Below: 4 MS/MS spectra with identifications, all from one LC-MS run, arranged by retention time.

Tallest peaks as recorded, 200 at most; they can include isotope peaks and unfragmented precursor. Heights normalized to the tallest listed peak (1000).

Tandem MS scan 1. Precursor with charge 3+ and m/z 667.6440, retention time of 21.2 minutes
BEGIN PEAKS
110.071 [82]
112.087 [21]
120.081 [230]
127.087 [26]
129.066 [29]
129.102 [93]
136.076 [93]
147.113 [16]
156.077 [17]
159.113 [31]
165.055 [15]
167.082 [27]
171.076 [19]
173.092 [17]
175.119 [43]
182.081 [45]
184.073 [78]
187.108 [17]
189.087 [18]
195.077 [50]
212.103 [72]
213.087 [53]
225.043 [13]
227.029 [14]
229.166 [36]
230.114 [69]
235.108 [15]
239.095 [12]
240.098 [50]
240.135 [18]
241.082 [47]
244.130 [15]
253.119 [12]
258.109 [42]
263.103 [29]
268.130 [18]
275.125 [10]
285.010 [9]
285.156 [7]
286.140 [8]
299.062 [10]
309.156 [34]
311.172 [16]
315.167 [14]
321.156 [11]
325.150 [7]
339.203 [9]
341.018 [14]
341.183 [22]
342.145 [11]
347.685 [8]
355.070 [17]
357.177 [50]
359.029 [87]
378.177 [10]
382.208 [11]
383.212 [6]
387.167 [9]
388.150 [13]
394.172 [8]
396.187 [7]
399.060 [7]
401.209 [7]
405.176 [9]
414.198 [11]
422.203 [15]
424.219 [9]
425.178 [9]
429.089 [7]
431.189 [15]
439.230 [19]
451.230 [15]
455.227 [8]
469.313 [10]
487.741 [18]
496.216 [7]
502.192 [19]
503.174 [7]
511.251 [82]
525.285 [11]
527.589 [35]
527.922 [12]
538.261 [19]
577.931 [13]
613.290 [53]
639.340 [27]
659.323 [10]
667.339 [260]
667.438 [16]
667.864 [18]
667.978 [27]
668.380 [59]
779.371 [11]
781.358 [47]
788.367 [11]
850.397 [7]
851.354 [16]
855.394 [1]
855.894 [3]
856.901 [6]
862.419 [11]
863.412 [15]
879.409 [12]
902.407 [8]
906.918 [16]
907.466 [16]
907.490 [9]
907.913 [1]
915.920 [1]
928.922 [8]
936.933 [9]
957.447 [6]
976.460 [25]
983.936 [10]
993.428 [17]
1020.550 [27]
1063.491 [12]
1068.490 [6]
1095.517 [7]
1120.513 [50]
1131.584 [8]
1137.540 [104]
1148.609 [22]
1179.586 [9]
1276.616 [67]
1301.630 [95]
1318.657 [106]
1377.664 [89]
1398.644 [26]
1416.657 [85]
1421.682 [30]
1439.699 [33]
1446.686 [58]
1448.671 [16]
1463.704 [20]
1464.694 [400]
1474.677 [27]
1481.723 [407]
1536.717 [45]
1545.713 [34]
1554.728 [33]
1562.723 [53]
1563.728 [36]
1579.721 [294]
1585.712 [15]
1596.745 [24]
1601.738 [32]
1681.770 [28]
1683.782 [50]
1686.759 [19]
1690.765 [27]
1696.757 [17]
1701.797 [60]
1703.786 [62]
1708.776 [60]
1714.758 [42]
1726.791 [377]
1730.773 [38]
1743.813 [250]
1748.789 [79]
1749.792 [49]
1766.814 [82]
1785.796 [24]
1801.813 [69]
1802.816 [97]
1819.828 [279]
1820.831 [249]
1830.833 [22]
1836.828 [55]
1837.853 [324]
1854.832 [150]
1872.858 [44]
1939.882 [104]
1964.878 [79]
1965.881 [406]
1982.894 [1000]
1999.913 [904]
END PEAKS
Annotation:
  182.081 y1 +Y
  253.119 y2 +A
  538.261 y4 +RE
  347.685 y5(2+) +R
  1137.540 y11
  1481.723 y14 +STR
  1596.745 y15 +D
  1743.813 y16 +F
  1872.858 y17 +E
  936.933 y17(2+)
  258.109 b2 +QE
  405.176 b3 +F
  1748.789 b16
  1819.828 b17 +A
  235.108 y2-H2O
  862.419 y7-NH3
  976.460 y9-NH3
  1063.491 y10-NH3
  1120.513 y11-NH3
  1276.616 y12-NH3
  1377.664 y13-NH3
  1463.704 y14-H2O
  1464.694 y14-NH3
  1579.721 y15-NH3
  1726.791 y16-NH3
  863.412 y16-H2O(2+)
  1854.832 y17-H2O
  240.098 b2-H2O
  241.082 b2-NH3
  387.167 b3-H2O
  388.150 b3-NH3
  502.192 b4-H2O
  503.174 b4-NH3
  1601.738 b15-H2O
  1801.813 b17-H2O
  1802.816 b17-NH3
  230.114 a2
  112.087 Imm-R-NH3
  120.081 Imm-F
  136.076 Imm-Y
  1749.792 b16+i
  1820.831 b17+i
Peptide: QEFDSTRGSGGGQRREAY, 0.90
Precursor error: +0.3 ppm | Measured neutral mass: 1999.910 Da

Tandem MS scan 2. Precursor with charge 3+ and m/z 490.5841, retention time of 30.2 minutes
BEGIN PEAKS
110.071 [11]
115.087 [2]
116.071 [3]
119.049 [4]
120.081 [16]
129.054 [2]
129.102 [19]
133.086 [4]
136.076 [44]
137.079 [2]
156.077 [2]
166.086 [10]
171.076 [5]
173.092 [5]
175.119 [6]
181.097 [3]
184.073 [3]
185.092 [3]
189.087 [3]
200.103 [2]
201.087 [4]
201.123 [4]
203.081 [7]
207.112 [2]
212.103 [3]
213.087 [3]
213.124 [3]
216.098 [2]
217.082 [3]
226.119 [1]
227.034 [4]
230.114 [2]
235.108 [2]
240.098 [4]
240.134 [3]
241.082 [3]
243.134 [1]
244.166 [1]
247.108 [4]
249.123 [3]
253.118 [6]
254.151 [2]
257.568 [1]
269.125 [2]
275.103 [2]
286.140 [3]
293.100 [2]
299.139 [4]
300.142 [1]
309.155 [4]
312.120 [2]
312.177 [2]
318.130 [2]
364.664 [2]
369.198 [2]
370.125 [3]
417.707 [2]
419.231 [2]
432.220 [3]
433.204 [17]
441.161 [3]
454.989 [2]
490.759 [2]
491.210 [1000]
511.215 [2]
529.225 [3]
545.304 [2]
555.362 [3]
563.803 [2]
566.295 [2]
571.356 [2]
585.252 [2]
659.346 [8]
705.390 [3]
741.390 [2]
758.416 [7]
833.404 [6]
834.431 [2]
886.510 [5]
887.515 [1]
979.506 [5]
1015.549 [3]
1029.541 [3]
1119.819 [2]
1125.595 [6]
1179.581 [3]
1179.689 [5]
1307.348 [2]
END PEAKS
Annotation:
  175.119 y1 +R
  432.220 y3 +QE
  545.304 y4 +L
  659.346 y5 +N
  758.416 y6 +V
  886.510 y7 +K
  1015.549 y8 +E
  741.390 y6-NH3
  1125.595 y9-H2O
  299.139 a2
  136.076 Imm-Y
  137.079 Imm-Y+i
  300.142 a2+i
  887.515 y7+i
Peptide: YYQEKVNLQER, 0.99
Precursor error: -0.4 ppm | Measured neutral mass: 1468.730 Da

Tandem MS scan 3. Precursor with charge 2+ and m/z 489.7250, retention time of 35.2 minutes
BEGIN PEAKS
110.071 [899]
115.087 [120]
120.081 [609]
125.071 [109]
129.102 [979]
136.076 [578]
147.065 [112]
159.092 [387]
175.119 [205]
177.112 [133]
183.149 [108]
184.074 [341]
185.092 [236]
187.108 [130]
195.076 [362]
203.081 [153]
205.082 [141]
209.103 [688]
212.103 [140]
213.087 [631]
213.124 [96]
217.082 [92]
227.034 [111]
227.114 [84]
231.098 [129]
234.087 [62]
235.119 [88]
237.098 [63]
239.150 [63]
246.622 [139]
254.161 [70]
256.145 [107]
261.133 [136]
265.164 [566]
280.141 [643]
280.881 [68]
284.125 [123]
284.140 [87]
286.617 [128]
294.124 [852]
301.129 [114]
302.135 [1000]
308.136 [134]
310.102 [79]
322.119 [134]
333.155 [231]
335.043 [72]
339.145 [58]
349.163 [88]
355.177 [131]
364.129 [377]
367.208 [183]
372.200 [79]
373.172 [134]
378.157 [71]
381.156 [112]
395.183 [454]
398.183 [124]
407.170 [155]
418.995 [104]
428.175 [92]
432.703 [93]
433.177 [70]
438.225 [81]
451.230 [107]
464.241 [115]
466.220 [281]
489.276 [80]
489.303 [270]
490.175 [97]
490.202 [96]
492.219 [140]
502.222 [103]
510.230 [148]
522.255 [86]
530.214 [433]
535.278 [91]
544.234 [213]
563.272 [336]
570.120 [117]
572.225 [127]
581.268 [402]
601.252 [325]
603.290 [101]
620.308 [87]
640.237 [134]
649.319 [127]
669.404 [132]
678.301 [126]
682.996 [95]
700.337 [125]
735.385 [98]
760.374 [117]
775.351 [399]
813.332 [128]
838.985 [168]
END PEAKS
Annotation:
  205.082 y2 +DA
  302.135 y3 +P
  373.172 y4 +A
  510.230 y5 +H
  581.268 y6 +A
  432.703 y8(2+) +PW
  212.103 b2 +NP
  398.183 b3 +W
  284.125 y3-H2O
  492.219 y5-H2O
  195.076 b2-NH3
  381.156 b3-NH3
  280.141 int(AHA)
  355.177 int(PWA)
  395.183 int(WAH)
  466.220 int(WAHA)
  563.272 int(PWAHA)
  110.071 Imm-H
  159.092 Imm-W
Peptide: NPWAHAPDA, 0.99
Precursor error: -0.1 ppm | Measured neutral mass: 977.435 Da

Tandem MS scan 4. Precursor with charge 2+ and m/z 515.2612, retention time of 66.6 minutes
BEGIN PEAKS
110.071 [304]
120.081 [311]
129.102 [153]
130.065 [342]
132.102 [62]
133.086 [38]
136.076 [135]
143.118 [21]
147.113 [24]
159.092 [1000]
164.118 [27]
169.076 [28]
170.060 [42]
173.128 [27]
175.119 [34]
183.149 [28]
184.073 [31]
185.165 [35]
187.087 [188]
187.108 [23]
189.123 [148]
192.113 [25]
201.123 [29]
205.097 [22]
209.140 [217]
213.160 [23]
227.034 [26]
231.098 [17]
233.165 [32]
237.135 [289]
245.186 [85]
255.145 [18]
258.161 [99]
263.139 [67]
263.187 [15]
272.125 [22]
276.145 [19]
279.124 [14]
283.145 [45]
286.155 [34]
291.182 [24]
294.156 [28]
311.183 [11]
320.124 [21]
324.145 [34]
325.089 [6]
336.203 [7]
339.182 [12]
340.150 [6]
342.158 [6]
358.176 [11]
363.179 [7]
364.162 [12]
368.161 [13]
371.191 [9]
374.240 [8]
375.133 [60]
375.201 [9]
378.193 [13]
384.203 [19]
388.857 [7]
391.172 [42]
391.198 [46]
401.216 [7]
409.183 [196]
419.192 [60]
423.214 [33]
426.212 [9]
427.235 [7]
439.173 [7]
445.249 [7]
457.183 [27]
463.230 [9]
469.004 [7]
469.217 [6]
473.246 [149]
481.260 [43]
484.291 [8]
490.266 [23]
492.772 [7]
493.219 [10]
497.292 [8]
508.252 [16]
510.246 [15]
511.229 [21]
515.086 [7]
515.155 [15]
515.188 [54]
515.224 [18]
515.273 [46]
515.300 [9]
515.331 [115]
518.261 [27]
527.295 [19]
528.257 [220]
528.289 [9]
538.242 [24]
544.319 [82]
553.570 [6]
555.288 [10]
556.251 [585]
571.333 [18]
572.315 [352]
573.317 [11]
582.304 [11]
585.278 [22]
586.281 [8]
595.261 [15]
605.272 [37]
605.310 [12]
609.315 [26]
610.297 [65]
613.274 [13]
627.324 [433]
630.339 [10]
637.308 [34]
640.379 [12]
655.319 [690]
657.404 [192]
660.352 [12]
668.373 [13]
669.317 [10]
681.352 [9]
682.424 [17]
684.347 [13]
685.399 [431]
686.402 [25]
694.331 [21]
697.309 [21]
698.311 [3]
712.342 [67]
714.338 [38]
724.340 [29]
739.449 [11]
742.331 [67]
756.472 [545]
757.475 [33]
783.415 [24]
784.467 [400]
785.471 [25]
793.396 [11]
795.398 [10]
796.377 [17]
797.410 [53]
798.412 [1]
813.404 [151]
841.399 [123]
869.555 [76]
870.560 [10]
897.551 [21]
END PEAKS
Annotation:
  189.123 y2 +VA
  375.201 y3 +W
  237.135 b2 +HV
  294.156 b3 +G
  409.183 b4 +D
  205.097 b4(2+)
  556.251 b5 +F
  655.319 b6 +V
  841.399 b7 +W
  276.145 b3-H2O
  391.172 b4-H2O
  538.242 b5-H2O
  637.308 b6-H2O
  209.140 a2
  528.257 a5
  627.324 a6
  813.404 a7
  258.161 int(VW-CO)
  272.125 int(VGD)
  286.155 int(VW)
  320.124 int(GDF)
  419.192 int(VGDF)
  110.071 Imm-H
  120.081 Imm-F
  159.092 Imm-W
Peptide: HVGDFVWVA, 0.99
Precursor error: -0.1 ppm | Measured neutral mass: 1028.508 Da

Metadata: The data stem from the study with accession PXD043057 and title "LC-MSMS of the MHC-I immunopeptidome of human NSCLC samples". Organism of origin: Homo sapiens. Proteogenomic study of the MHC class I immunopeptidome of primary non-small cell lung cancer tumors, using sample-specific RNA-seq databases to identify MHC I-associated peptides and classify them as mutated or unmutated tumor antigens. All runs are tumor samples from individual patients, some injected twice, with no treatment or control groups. Sample details: material: lung tumor tissue; clinical group: non-small cell lung carcinoma; extract: MHC class I immunoprecipitation (W6/32), eluted peptides. No protease digestion was performed before the peptides were measured. Spectrometer: orbitrap.